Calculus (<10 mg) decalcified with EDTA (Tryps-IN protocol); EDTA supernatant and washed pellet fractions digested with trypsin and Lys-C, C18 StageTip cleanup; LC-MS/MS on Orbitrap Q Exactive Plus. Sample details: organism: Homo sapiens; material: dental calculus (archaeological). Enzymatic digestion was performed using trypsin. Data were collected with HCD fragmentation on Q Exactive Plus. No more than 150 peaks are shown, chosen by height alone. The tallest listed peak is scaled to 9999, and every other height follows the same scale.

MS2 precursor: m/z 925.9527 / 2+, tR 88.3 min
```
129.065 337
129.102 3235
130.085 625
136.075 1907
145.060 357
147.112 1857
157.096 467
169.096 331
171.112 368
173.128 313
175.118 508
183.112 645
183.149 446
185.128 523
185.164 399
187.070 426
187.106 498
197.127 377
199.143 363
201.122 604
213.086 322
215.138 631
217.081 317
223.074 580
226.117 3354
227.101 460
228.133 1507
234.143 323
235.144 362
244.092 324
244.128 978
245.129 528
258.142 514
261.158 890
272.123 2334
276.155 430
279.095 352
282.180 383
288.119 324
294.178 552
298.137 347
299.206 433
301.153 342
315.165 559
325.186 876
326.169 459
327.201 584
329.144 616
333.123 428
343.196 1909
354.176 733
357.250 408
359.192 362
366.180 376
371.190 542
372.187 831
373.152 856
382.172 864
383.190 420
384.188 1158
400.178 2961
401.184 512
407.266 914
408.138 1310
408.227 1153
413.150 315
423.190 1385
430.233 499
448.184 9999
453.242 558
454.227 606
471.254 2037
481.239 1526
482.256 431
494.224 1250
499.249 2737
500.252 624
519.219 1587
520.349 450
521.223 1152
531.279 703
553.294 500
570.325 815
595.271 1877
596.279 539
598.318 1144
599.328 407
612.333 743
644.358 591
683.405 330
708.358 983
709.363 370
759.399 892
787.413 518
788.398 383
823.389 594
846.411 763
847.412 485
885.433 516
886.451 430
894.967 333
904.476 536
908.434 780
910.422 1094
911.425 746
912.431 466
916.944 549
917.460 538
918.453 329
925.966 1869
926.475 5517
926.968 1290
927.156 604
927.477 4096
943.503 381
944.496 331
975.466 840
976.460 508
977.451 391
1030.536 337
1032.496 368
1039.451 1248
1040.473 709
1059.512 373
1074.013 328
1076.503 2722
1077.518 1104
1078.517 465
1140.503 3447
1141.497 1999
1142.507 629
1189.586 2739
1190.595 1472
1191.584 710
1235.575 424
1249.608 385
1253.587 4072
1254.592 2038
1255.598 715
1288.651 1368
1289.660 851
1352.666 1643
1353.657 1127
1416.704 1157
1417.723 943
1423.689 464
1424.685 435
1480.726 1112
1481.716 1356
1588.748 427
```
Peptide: VN[Deamidated]GVGAVLTESDITAM[Oxidation]EK (high, 98%)
PTMs: deamidation on N2 and oxidation on M16
Elemental formula: C77H131N19O31S
Monoisotopic mass: 1849.8979 Da
Precursor error: -3.8 ppm
Share of listed intensity explained: 43%
Cleavages seen: 15 of 17
Measured neutral mass: 1849.891 Da
Marked peaks:
129.102  y1-H2O+
130.085  y1-NH3+
147.112  y1+
187.106  a2+
228.133  internal VGA
244.128  a3+
258.142  y2-H2O+
272.123  b3+
276.155  y2+
327.201  internal VGAV
329.144  internal N[Deamidated]GVG
343.196  a4+
359.192  y3-CH4SO+
371.190  b4+
423.190  y3+
471.254  a6+
481.239  b6-H2O+
494.224  y4+
499.249  b6+
500.252  b6+ iso1
531.279  y5-CH4SO+
570.325  a7+
595.271  y5+
596.279  y5+ iso1
598.318  b7+
644.358  y6-CH4SO+
708.358  y6+
709.363  y6+ iso1
823.389  y7+
910.422  y8+
911.425  y8+ iso1
912.431  y8+ iso2
916.944  precursor-H2O++
1039.451  y9+
1076.503  y10-CH4SO+
1140.503  y10+
1141.497  y10+ iso1
1142.507  y10+ iso2
1189.586  y11-CH4SO+
1190.595  y11-CH4SO+ iso1
1235.575  y11-H2O+
1253.587  y11+
1254.592  y11+ iso1
1255.598  y11+ iso2
1288.651  y12-CH4SO+
1289.660  y12-CH4SO+ iso1
1352.666  y12+
1423.689  y13+
1424.685  y13+ iso1
1480.726  y14+